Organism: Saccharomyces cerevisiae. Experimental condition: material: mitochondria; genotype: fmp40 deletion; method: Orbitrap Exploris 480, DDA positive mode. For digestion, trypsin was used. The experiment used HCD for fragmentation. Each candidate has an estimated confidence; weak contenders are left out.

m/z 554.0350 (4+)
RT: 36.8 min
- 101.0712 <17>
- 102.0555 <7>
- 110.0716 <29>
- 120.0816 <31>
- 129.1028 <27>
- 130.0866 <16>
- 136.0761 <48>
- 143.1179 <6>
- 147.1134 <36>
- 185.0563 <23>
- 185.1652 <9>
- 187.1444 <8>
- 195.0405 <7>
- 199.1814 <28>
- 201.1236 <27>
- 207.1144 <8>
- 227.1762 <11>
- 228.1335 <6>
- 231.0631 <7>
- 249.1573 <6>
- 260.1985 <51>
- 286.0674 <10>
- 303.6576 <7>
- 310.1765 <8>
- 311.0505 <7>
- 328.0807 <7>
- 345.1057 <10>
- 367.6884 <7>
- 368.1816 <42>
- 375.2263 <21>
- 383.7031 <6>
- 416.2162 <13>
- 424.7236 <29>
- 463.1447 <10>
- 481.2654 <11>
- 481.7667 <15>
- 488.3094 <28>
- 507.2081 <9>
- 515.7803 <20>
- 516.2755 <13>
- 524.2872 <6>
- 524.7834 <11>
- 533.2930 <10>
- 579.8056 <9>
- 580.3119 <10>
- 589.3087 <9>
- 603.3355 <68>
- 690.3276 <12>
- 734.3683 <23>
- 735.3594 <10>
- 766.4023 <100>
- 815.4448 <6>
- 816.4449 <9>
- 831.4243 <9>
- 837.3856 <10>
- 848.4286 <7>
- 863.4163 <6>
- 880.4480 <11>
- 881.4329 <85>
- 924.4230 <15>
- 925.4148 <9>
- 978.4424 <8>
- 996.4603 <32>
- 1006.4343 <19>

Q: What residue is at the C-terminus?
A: Lysine, symbol K.

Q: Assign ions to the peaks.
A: {"y1+": 147.11, "y2+": 310.18, "y5+": 690.33, "y6+": 837.39, "y7+": 924.42, "b5++": 303.66, "b6+": 735.36, "b6++": 368.18, "b7+": 848.43, "b7++": 424.72, "b8++": 481.27, "b9++": 524.78, "y1-H2O+": 129.10, "y1-NH3+": 130.09, "b7-NH3+": 831.42, "b7-NH3++": 416.22, "b9-H2O++": 515.78, "b9-NH3++": 516.28, "b10-H2O++": 579.81, "a1+": 101.07, "Imm-E": 102.06, "Imm-H": 110.07, "Imm-F": 120.08, "Imm-Y": 136.08, "b10-H2O++ M+1": 580.31}

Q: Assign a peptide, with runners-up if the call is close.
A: QRPSHELLSQLSFDQHYK
Confidence in the match: 99%

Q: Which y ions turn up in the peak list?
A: y1, y2, y5, y6 and y7.

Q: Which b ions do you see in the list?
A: b5, b6, b7, b8 and b9.